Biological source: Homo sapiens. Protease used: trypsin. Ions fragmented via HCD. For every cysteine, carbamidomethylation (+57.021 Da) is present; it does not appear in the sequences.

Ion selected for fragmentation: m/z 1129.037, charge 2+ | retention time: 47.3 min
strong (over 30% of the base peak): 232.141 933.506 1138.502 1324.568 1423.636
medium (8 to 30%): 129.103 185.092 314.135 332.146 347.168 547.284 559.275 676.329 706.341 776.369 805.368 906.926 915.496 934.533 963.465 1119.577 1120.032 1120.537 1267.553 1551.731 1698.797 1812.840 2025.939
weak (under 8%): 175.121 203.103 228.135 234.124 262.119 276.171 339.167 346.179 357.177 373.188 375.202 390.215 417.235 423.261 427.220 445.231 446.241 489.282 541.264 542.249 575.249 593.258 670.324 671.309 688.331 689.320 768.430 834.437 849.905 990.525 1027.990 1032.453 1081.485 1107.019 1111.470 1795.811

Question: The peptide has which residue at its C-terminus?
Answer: The residue is arginine (R).

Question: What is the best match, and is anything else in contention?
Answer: TTEINFKVGEGFEEETVDGR, confident

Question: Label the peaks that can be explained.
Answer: 175.121 is y1, 232.141 is y2, 347.168 is y3, 446.241 is y4, 547.284 is y5, 676.329 is y6, 805.368 is y7, 1081.485 is y9, 1138.502 is y10, 1267.553 is y11, 1324.568 is y12, 1423.636 is y13, 1551.731 is y14, 776.369 is y14++, 1698.797 is y15, 849.905 is y15++, 1812.840 is y16, 906.926 is y16++, 963.465 is y17++, 1027.990 is y18++, 203.103 is b2, 332.146 is b3, 445.231 is b4, 559.275 is b5, 706.341 is b6, 834.437 is b7, 933.506 is b8, 990.525 is b9, 1119.577 is b10, 2025.939 is b18, 1795.811 is y16-NH3, 185.092 is b2-H2O, 314.135 is b3-H2O, 427.220 is b4-H2O, 541.264 is b5-H2O, 542.249 is b5-NH3, 688.331 is b6-H2O, 689.320 is b6-NH3, 915.496 is b8-H2O, 417.235 is a4, 1120.032 is prec-H2O++, 228.135 is int IN, 234.124 is int NF-CO, 262.119 is int NF, 276.171 is int FK, 339.167 is int EIN-H2O, 357.177 is int EIN, 375.202 is int INF, 390.215 is int NFK, 489.282 is int NFKV, 1120.537 is prec-H2O++ isotope

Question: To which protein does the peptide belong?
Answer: Cellular retinoic acid-binding protein 1 (CRABP1, P29762), residues 61 to 80.

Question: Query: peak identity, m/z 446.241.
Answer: The ion observed at m/z 446.241 is y4. It represents the last 4 residues (VDGR), charge 1+.

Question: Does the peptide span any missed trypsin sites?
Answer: No cut occurred after K7, so the count is 1.

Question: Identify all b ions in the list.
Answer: b2, b3, b4, b5, b6, b7, b8, b9, b10 and b18.